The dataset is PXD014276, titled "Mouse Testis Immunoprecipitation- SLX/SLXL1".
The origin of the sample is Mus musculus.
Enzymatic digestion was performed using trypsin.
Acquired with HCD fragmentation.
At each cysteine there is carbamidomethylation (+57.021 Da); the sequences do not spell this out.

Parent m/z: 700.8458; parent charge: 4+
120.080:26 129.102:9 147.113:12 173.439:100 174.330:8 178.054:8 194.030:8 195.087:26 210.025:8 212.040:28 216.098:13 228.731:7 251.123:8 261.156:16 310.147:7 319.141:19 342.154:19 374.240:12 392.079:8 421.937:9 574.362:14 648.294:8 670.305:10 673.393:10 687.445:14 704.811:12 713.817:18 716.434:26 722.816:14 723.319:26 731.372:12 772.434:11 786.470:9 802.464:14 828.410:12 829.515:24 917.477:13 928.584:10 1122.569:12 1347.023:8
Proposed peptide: GHFLSSGSGMAHTSSPLTNEDLSLINK
Posterior probability: 90%
Molecular formula: C119H190N34O42S
Calculated mass: 2799.3498 Da
Precursor mass error: +1.5 ppm
Intensity explained: 30%
Bonds covered: 8 of 26
Source protein: Protein phosphatase Slingshot homolog 2 (Ssh2, Q5SW75)
Residues: 1165-1191
Organism: Mus musculus
Observed mass: 2799.354 Da
Order taken from the database: G1-H2, L4-S15, P16-E20, L22-L24
Peak assignments:
120.080 26 imm F
129.102 9 y1-H2O+
147.113 12 y1+
173.439 100 ?
174.330 8 ?
178.054 8 ?
194.030 8 ?
195.087 26 b2+
210.025 8 ?
212.040 28 ?
216.098 13 ?
228.731 7 ?
251.123 8 ?
261.156 16 y2+
310.147 7 ?
319.141 19 ?
342.154 19 b3+
374.240 12 y3+
392.079 8 ?
421.937 9 ?
574.362 14 ?
648.294 8 ?
670.305 10 internal PLTNED
673.393 10 ?
687.445 14 y6+
704.811 12 ?
713.817 18 b15-H2O++
716.434 26 ?
722.816 14 b15++
723.319 26 ?
731.372 12 ?
772.434 11 ?
786.470 9 ?
802.464 14 y7+
828.410 12 ?
829.515 24 ?
917.477 13 ?
928.584 10 ?
1122.569 12 ?
1347.023 8 ?